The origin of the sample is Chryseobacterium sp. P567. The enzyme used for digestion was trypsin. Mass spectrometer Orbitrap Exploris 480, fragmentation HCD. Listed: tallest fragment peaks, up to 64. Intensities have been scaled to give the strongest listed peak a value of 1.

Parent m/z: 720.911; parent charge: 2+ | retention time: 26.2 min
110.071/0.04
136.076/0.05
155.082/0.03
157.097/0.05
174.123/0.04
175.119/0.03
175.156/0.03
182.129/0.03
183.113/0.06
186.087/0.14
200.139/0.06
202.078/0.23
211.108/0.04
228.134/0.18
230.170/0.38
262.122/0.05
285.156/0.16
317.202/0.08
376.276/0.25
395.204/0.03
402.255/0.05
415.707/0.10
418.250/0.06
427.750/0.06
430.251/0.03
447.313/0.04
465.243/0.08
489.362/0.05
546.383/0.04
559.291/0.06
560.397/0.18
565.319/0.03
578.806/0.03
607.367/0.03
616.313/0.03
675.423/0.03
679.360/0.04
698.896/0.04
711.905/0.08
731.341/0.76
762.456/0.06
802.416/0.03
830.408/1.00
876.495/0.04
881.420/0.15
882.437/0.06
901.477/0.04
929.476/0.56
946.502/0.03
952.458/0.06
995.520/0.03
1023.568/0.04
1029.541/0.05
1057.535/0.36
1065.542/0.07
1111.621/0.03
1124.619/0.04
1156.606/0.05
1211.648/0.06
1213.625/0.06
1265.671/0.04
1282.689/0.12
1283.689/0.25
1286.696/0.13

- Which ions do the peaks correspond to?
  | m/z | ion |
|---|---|
| 376.276 | y(1) +K(+229.16) |
| 489.362 | y(2) +L |
| 560.397 | y(3) +A |
| 675.423 | y(4) +D |
| 762.456 | y(5) +S |
| 876.495 | y(6) +N |
| 1023.568 | y(7) +F |
| 1124.619 | y(8) +T |
| 317.202 | b(1) +(+229.16)-S |
| 418.250 | b(2) +T |
| 565.319 | b(3) +F |
| 679.360 | b(4) +N |
| 881.420 | b(6) +SD |
| 952.458 | b(7) +A |
| 1065.542 | b(8) +L |
| 711.905 | parent-H2O^2+ |
| 230.170 | intact tag |

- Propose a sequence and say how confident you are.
  (+229.16)-STFNSDALK(+229.16) (99%)

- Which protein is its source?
  TonB-dependent receptor (EG352_00770, A0AAD0YWX7, Chryseobacterium indologenes), residues 203 to 211; it is shared, with other genes numbering 5.

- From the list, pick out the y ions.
  y1, y2, y3, y4, y5, y6, y7 and y8.

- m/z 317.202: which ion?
  m/z: 317.202 | Ion: b(1) | Description: the first residue (S), charge 1+